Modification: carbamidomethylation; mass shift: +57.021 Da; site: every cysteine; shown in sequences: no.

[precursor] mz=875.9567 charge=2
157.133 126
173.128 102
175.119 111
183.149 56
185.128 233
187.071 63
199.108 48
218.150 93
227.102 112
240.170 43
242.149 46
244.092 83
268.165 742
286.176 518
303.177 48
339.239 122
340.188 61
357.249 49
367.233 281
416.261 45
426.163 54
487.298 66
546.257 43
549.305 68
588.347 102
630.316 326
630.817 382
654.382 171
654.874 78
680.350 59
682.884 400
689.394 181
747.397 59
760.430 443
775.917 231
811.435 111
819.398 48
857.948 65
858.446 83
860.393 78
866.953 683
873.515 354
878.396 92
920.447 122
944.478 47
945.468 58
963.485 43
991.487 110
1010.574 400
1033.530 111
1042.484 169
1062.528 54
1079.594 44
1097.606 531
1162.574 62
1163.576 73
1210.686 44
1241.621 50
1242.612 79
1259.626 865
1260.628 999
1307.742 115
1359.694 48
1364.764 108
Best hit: EAGEGPISHLATTALQR
Conf.: 0.99
Also possible: none
PTMs: none
Theoretical neutral mass: 1749.9010 Da
Matched intensity: 57%
Protein: Microsomal triglyceride transfer protein large subunit (MTTP, P55157)
Taxon: Homo sapiens
Ion assignments: 157.13 internal LA-CO, 175.12 y1, 185.13 internal LA, 187.07 internal GE, 242.15 internal LQ, 244.09 internal GEG, 268.17 internal GPI, 286.18 internal LAT, 303.18 y2, 416.26 y3, 426.16 b5-H2O, 487.30 y4, 549.31 y10++, 588.35 y5, 682.88 y13++, 689.39 y6, 760.43 y7, 775.92 y15++, 811.44 y16++, 860.39 b9-H2O, 866.95 prec-H2O++, 873.52 y8, 878.40 b9, 963.49 a10, 991.49 b10, 1010.57 y9, 1062.53 b11, 1079.59 y10-H2O, 1097.61 y10, 1163.58 b12, 1210.69 y11, 1307.74 y12, 1364.76 y13

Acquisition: The sample analysed here came from Homo sapiens. Sample details: run type: fraction series; strain: Hep3B; material: cells; health: hepatocellular carcinoma; method: Q Exactive, data-dependent LC-MS/MS; fraction: fraction 8. Peptides were fragmented with HCD.